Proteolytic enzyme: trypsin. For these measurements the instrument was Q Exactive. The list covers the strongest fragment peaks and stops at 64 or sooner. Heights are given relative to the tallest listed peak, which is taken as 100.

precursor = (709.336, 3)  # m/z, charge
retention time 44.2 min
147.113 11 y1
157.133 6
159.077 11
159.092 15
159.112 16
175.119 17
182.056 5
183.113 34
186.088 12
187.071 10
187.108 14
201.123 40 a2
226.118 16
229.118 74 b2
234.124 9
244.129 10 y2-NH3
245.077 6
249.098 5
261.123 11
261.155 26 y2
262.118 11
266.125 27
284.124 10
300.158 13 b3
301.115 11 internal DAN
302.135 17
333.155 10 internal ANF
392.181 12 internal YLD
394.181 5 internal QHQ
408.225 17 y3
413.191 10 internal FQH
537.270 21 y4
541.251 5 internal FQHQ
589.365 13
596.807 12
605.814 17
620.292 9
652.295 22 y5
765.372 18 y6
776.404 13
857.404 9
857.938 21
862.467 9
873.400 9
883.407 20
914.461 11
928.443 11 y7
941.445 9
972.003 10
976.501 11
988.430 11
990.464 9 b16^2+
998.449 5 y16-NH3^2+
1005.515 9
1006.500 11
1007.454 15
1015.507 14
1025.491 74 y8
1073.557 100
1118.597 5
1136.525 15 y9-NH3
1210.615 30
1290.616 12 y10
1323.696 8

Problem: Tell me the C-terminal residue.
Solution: K = lysine.

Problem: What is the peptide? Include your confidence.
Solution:
  LDANFFQHQPYLDEFNK | confident, 99%